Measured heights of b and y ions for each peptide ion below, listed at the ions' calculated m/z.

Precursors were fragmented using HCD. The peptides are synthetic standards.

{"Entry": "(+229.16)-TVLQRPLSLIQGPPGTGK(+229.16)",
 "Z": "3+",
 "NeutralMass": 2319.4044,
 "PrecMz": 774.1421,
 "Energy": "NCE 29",
 "msms": [[331.218,13.6,"b1+"],[344.713,22.7,"y5++"],[376.276,54.5,"y1+"],[393.240,90.9,"y6++"],[414.269,22.7,"b5++"],[421.750,18.2,"y7++"],[430.286,13.6,"b2+"],[433.297,22.7,"y2+"],[534.345,9.1,"y3+"],[543.370,9.1,"b3+"],[562.853,9.1,"b8++"],[591.366,18.2,"y4+"],[619.395,36.4,"b9++"],[671.429,13.6,"b4+"],[675.937,40.9,"b10++"],[688.419,90.9,"y5+"],[739.966,72.7,"b11++"],[785.472,68.2,"y6+"],[817.004,22.7,"b13++"],[842.493,63.6,"y7+"],[889.528,9.1,"y15++"],[944.565,9.1,"b16++"],[946.070,13.6,"y16++"],[970.552,18.2,"y8+"],[995.604,18.2,"y17++"],[1083.636,100.0,"y9+"],[1237.783,13.6,"b9+"],[1350.867,13.6,"b10+"],[1478.926,18.2,"b11+"],[1493.889,13.6,"y13+"],[1535.947,36.4,"b12+"]]}

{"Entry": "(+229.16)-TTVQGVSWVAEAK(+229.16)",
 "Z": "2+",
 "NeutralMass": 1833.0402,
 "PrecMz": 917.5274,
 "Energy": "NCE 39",
 "msms": [[331.218,65.0,"b1+"],[376.276,84.0,"y1+"],[432.266,100.0,"b2+"],[447.313,98.0,"y2+"],[531.334,64.0,"b3+"],[576.355,40.0,"y3+"],[588.335,1.0,"y9++"],[647.393,68.0,"y4+"],[659.393,54.0,"b4+"],[716.414,56.0,"b5+"],[746.461,28.0,"y5+"],[815.482,38.0,"b6+"],[902.514,34.0,"b7+"],[932.540,15.0,"y6+"],[1019.572,28.0,"y7+"],[1088.594,11.0,"b8+"],[1118.641,5.0,"y8+"],[1175.662,15.0,"y9+"],[1187.662,13.0,"b9+"],[1258.699,7.0,"b10+"],[1303.721,7.0,"y10+"],[1387.742,6.0,"b11+"],[1402.789,2.0,"y11+"],[1458.779,2.0,"b12+"],[1503.837,2.0,"y12+"]]}

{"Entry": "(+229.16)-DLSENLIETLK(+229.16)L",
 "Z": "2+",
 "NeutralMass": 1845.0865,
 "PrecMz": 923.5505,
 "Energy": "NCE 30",
 "msms": [[132.102,2.0,"y1+"],[345.197,41.0,"b1+"],[458.281,25.0,"b2+"],[489.360,28.0,"y2+"],[545.313,12.0,"b3+"],[602.444,12.0,"y3+"],[674.356,18.0,"b4+"],[703.492,22.0,"y4+"],[788.399,17.0,"b5+"],[832.534,25.0,"y5+"],[858.003,100.0,"b11++"],[901.483,33.0,"b6+"],[945.618,20.0,"y6+"],[1014.567,19.0,"b7+"],[1058.702,7.0,"y7+"],[1143.609,13.0,"b8+"],[1172.745,9.0,"y8+"],[1244.657,5.0,"b9+"],[1301.788,4.0,"y9+"],[1357.741,5.0,"b10+"],[1388.820,10.0,"y10+"],[1501.904,7.0,"y11+"]]}

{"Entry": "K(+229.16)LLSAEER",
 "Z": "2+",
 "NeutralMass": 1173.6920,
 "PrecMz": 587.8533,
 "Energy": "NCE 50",
 "msms": [[175.119,100.0,"y1+"],[304.162,48.0,"y2+"],[433.204,3.0,"y3+"],[471.349,70.0,"b2+"],[504.241,4.0,"y4+"],[584.433,18.0,"b3+"],[591.273,6.0,"y5+"],[671.465,12.0,"b4+"],[704.357,5.0,"y6+"],[742.502,5.0,"b5+"],[817.441,3.0,"y7+"],[871.545,2.0,"b6+"]]}

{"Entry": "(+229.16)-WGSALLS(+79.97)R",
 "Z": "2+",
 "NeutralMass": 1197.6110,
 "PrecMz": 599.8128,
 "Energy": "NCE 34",
 "msms": [[175.119,42.0,"y1+"],[416.250,45.0,"b1+"],[473.271,11.0,"b2+"],[631.340,98.0,"b4+"],[744.424,100.0,"b5+"],[857.508,14.0,"b6+"]]}